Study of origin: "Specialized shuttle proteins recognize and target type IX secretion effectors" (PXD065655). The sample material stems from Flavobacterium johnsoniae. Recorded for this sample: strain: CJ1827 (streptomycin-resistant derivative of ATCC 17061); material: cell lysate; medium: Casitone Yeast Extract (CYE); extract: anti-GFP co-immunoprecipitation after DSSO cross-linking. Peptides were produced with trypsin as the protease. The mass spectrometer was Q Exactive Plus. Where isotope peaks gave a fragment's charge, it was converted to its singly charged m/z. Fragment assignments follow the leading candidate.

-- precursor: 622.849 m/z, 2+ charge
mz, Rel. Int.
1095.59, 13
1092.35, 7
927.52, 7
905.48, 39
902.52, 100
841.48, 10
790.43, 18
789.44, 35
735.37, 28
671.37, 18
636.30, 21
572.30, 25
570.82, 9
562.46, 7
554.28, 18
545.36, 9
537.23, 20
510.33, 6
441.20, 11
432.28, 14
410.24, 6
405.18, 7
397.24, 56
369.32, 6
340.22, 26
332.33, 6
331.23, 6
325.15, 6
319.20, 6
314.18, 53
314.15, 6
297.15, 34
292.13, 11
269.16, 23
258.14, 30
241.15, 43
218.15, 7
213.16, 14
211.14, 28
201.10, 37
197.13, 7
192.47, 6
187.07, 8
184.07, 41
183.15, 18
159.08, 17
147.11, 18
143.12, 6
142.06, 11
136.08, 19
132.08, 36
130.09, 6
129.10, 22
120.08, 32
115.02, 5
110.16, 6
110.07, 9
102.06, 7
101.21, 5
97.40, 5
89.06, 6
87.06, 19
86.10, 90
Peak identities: 86.10 is imm. L/I, 129.10 is y1-18, 130.09 is y1-17, 147.11 is y1, 213.16 is a2, 241.15 is b2, 340.22 is b3, 397.24 is b4, 405.18 is y3-17, 510.33 is b5, 537.23 is y4, 572.30 is y5-64, 636.30 is y5, 671.37 is y6-64, 735.37 is y6, 841.48 is y8-64, 905.48 is y8
Rank 1: (fo)-LVVGIVVDQM(ox)K
Posterior probability: 0.90
Formula: C55H97N13O17S
Theoretical neutral mass: 1243.6846 Da
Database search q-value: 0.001
Measured neutral mass: 1243.683 Da